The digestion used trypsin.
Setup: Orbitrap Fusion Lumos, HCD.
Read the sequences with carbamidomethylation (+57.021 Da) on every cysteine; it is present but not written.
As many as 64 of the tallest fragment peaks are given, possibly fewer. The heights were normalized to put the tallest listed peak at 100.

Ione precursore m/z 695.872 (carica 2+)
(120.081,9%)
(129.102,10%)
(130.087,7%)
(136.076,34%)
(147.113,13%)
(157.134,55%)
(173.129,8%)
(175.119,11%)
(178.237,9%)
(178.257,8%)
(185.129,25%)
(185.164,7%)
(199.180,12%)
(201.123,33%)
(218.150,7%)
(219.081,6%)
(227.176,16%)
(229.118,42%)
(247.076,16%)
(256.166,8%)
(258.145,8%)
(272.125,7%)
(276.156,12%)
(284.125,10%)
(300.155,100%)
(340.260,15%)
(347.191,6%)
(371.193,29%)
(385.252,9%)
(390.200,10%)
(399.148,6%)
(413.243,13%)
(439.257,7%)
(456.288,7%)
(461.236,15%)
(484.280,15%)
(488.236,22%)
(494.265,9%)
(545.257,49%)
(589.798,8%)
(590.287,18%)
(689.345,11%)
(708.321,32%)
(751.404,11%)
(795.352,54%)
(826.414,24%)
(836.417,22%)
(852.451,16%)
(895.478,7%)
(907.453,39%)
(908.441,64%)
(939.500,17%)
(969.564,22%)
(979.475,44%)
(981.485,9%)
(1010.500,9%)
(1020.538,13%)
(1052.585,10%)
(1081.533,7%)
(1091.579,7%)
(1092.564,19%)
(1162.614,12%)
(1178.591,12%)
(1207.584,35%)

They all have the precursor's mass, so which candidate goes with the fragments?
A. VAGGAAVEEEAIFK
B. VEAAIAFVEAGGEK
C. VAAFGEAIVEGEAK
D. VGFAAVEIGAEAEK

VEAAIAFVEAGGEK, option B. Matched b and y ion counts: 1 for A, 14 for B, 3 for C and 3 for D.

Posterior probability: 90%
What each peak is: 120.081 (Imm-F) | 129.102 (y1-H2O) | 130.087 (y1-NH3) | 147.113 (y1) | 201.123 (a2) | 229.118 (b2) | 256.166 (AAI internal) | 258.145 (y2-H2O) | 272.125 (EAA internal) | 276.156 (y2) | 300.155 (b3) | 371.193 (b4) | 390.200 (y4) | 461.236 (y5) | 484.280 (b5) | 689.345 (y7) | 836.417 (y8) | 907.453 (y9) | 1020.538 (y10) | 1091.579 (y11) | 1162.614 (y12)